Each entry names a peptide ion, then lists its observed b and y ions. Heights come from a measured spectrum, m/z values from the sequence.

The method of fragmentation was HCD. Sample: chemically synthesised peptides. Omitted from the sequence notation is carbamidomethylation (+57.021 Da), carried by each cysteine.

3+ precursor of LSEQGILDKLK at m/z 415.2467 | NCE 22
(565.824 999) "y10^2"
(522.308 233) "y9^2"
(616.403 158) "y5"
(515.246 77) "b5"
(503.319 76) "y4"
(201.123 73) "b2"
(457.787 67) "y8^2"
(786.508 47) "y7"
(308.705 46) "y5^2"
(388.292 26) "y3"
(628.330 24) "b6"
(393.758 23) "y7^2"
(147.113 19) "y1"
(914.567 14) "y8"
(260.197 9) "y2"
(984.536 9) "b9"
(729.487 9) "y6"
(458.225 6) "b4"
(194.650 6) "y3^2"
(365.247 6) "y6^2"
(252.163 3) "y4^2"
(549.314 3) "b10^2"
(330.166 3) "b3"
(856.441 1) "b8"

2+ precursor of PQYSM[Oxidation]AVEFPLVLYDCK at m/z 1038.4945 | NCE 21
(1007.523 999) "y8"
(793.355 685) "b7"
(1283.634 682) "y10"
(698.318 656) "y5"
(1154.591 556) "y9"
(1069.466 539) "b9"
(307.143 502) "y2"
(585.234 458) "y4"
(226.119 355) "b2"
(922.398 339) "b8"
(1378.671 339) "b12"
(694.286 330) "b6"
(1382.702 301) "y11"
(476.214 291) "b4"
(389.182 284) "b3"
(422.170 274) "y3"
(1491.755 264) "b13"
(925.939 263) "y15^2"

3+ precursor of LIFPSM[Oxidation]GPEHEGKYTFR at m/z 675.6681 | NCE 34
(227.175 999) "b2"
(826.380 865) "y14^2"
(777.854 570) "y13^2"
(660.820 565) "y11^2"
(771.415 517) "y6"
(899.914 310) "y15^2"
(175.119 289) "y1"
(1037.516 283) "y8"
(586.298 277) "y4"
(734.338 270) "y12^2"
(632.309 256) "y10^2"
(1320.633 224) "y11"
(519.262 194) "y8^2"
(423.235 157) "y3"
(1263.612 140) "y10"
(714.393 61) "y5"
(322.187 56) "y2"
(386.211 51) "y6^2"
(1166.559 48) "y9"
(374.244 34) "b3"
(583.783 26) "y9^2"
(1554.701 25) "y13"
(956.457 22) "y16^2"

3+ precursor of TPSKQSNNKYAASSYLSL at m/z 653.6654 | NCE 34
(219.134 999) "y2"
(132.102 568) "y1"
(732.857 151) "b14^2"
(199.108 145) "b2"
(857.411 110) "b8"
(645.826 103) "b12^2"
(610.307 90) "b11^2"
(542.293 81) "b5"
(574.788 78) "b10^2"
(414.235 74) "b4"
(814.389 72) "b15^2"
(689.341 71) "b13^2"
(743.368 49) "b7"
(629.325 48) "b6"
(985.506 46) "b9"
(286.140 45) "b3"
(493.257 41) "b9^2"
(1148.569 39) "b10"
(1219.607 26) "b11"
(1290.644 23) "b12"
(332.218 21) "y3"

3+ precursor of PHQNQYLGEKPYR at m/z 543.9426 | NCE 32
(749.394 999) "y6"
(435.235 608) "y3"
(235.119 564) "b2"
(605.279 371) "b5"
(698.354 354) "y11^2"
(862.478 333) "y7"
(563.330 283) "y4"
(768.342 229) "b6"
(766.884 204) "y12^2"
(303.143 156) "b5^2"
(375.201 155) "y6^2"
(634.325 146) "y10^2"
(1025.542 133) "y8"
(431.743 128) "y7^2"
(175.119 125) "y1"
(692.373 115) "y5"
(384.675 69) "b6^2"
(363.178 65) "b3"
(513.274 64) "y8^2"
(477.220 60) "b4"
(282.169 47) "y4^2"
(577.304 45) "y9^2"
(1067.490 41) "b9"
(338.182 39) "y2"
(1153.600 38) "y9"
(881.426 37) "b7"
(239.114 37) "b4^2"
(938.448 29) "b8"
(1267.643 29) "y10"
(218.121 21) "y3^2"
(346.690 11) "y5^2"
(728.354 11) "b12^2"
(469.728 9) "b8^2"

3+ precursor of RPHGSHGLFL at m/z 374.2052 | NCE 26
(365.181 999) "b7^2"
(421.723 370) "b8^2"
(336.670 129) "b6^2"
(132.102 121) "y1"
(254.161 111) "b2"
(279.170 90) "y2"
(729.354 59) "b7"
(495.257 47) "b9^2"
(535.274 21) "b5"
(842.438 15) "b8"
(672.332 12) "b6"
(434.227 9) "y8^2"
(391.220 6) "b3"
(448.242 5) "b4"
(196.114 4) "b3^2"

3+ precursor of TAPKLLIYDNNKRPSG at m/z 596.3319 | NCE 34
(695.378 999) "y12^2"
(1050.496 664) "y9"
(638.836 599) "y11^2"
(807.952 542) "y14^2"
(759.425 535) "y13^2"
(582.294 448) "y10^2"
(525.752 419) "y9^2"
(173.092 409) "b2"
(887.433 399) "y8"
(772.406 370) "y7"
(416.225 319) "y4"
(1163.580 305) "y10"
(386.707 281) "y7^2"
(260.124 249) "y3"
(544.320 220) "y5"
(658.363 185) "y6"
(1276.664 176) "y11"
(624.408 160) "b6"
(444.220 148) "y8^2"
(329.685 104) "y6^2"
(1389.749 92) "y12"
(511.324 72) "b5"
(737.492 68) "b7"
(686.385 32) "b12^2"
(270.145 20) "b3"
(163.071 15) "y2"

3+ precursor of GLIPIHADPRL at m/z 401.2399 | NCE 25
(385.256 999) "y3"
(459.761 480) "y8^2"
(354.693 215) "y6^2"
(516.303 214) "y9^2"
(171.113 107) "b2"
(708.379 96) "y6"
(571.320 63) "y5"
(411.235 42) "y7^2"
(284.197 30) "b3"
(821.463 27) "y7"
(132.102 15) "y1"
(500.283 10) "y4"
(702.430 6) "b7"

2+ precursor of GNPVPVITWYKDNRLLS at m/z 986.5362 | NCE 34
(269.124 999) "b3"
(1604.880 806) "y13"
(602.362 385) "y5"
(802.943 324) "y13^2"
(172.072 316) "b2"
(368.193 205) "b4"
(1295.674 196) "y10"
(1008.547 147) "y8"
(1194.627 117) "y9"
(1408.758 87) "y11"
(717.389 86) "y6"
(845.484 82) "y7"
(704.883 49) "y11^2"
(1507.827 47) "y12"
(901.004 42) "y15^2"
(648.341 39) "y10^2"
(488.319 29) "y4"
(754.417 19) "y12^2"
(1703.948 17) "y14"
(564.314 13) "b6"
(1370.710 11) "b12"
(778.446 10) "b8"

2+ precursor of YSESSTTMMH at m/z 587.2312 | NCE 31
(794.317 999) "y7"
(156.077 916) "y1"
(251.103 845) "b2"
(1010.392 816) "y9"
(923.360 692) "y8"
(287.117 609) "y2"
(707.285 505) "y6"
(519.205 400) "y4"
(620.253 360) "y5"
(418.158 358) "y3"
(380.145 104) "b3"
(887.345 59) "b8"
(467.177 56) "b4"
(505.700 14) "y9^2"

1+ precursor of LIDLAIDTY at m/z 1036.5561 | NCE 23
(526.324 999) "b5"
(639.408 547) "b6"
(855.482 447) "b8"
(754.435 331) "b7"
(455.286 126) "b4"
(342.202 106) "b3"
(582.277 94) "y5"
(695.361 54) "y6"
(810.388 53) "y7"
(511.240 47) "y4"
(398.156 19) "y3"
(283.129 16) "y2"
(923.472 11) "y8"
(227.175 10) "b2"

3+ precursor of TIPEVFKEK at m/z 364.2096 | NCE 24
(438.745 999) "y7^2"
(215.139 86) "b2"
(650.387 77) "y5"
(779.430 47) "y6"
(551.319 34) "y4"
(147.113 17) "y1"
(495.287 12) "y8^2"
(276.155 9) "y2"
(404.250 7) "y3"
(390.219 3) "y6^2"
(325.697 3) "y5^2"